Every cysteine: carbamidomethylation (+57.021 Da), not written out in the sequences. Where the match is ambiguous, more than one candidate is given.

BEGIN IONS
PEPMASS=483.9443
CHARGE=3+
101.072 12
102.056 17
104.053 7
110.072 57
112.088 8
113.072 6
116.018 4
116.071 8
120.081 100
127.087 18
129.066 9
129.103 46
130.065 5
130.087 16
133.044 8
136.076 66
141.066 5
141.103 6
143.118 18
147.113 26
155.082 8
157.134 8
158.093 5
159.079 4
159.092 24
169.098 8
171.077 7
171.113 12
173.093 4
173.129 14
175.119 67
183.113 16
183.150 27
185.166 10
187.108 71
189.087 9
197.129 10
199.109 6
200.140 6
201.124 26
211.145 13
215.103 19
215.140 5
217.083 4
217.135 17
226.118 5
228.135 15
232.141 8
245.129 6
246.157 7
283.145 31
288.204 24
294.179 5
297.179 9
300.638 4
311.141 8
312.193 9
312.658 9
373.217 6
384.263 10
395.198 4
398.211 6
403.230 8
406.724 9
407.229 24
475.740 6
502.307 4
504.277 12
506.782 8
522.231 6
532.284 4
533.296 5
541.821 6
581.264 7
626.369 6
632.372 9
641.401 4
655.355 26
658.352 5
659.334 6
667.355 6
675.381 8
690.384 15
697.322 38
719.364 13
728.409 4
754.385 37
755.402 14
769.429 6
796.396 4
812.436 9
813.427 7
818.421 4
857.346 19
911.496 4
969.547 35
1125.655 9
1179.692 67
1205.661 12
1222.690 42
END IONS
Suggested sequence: AGVPLTVHK(carb)TLDR, probability 0.90
Modifications: carbamylation on K9
Elemental formula: C63H108N20O19
Precursor error: +0.8 ppm
Intensity explained: 21%
Backbone bonds with an ion: 8 of 12
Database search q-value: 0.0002
Order not fixed by the main ion series: A1-G2, P4-L5, T6-V7, L11-D12
Annotation: 101.072 = a2 | 110.072 = H immonium | 112.088 = R-17 immonium | 129.066 = b2 | 158.093 = y1-17 | 175.119 = y1 | 200.140 = a3 | 228.135 = b3 | 294.179 = internal-PLT-18 | 312.193 = internal-PLT | 398.211 = y6-17^2 | 403.230 = y3 | 406.724 = y6^2 | 504.277 = y4 | 506.782 = y8^2 | 658.352 = y5-17 | 675.381 = y5 | 812.436 = y6 | 1205.661 = y10-17 | 1222.690 = y10

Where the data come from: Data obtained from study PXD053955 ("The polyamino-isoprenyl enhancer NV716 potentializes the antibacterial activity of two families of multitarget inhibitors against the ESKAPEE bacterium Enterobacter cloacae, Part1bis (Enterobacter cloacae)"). The sample was obtained from Enterobacter cloacae. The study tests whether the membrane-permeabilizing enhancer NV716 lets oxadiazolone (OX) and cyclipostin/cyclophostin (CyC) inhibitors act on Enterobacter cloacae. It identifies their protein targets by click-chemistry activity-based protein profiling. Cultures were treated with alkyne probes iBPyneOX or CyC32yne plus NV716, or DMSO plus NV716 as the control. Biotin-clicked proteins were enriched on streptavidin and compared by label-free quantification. Conditions of this sample: strain: ATCC 23355; material: cell lysate; extract: streptavidin enrichment of click-labelled proteins. Digestion of the proteins employed trypsin. Tandem mass spectra were obtained on Q Exactive Plus. Fragments with a clear isotope pattern were recalculated as singly charged ions.